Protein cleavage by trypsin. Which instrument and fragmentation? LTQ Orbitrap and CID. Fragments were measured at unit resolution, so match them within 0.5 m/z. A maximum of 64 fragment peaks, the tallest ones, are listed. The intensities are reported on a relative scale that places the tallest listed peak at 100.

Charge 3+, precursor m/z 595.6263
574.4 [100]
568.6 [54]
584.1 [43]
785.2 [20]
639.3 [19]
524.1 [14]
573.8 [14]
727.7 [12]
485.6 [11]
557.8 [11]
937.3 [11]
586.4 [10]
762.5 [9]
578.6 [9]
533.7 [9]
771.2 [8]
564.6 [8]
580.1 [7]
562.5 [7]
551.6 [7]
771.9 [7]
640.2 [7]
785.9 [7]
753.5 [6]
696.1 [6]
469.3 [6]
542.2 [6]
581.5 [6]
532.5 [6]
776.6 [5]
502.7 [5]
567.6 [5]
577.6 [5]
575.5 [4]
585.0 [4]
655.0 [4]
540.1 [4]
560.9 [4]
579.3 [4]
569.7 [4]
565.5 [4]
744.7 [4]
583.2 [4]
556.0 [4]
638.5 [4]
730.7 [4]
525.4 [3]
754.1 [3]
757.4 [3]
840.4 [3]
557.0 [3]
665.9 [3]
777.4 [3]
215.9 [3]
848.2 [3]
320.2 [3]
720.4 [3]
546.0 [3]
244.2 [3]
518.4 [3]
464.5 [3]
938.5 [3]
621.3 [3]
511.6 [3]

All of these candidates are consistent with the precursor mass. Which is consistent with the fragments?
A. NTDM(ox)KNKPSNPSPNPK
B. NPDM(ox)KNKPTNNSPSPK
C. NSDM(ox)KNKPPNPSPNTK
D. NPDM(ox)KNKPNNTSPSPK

Choice A, NTDM(ox)KNKPSNPSPNPK. b and y ions matched to peaks: 17 for A, 4 for B, 4 for C and 5 for D.

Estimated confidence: 99%
Matched peaks:
m/z 244.2: y2
m/z 542.2: y5
m/z 639.3: y6
m/z 753.5: y7
m/z 840.4: y8
m/z 937.3: y9
m/z 469.3: y9++
m/z 533.7: y10++
m/z 727.7: y13++
m/z 485.6: y13+++
m/z 785.2: y14++
m/z 557.8: y15+++
m/z 720.4: b6
m/z 573.8: b10++
m/z 621.3: y6-H2O
m/z 762.5: b14-H2O++
m/z 640.2: y6 13C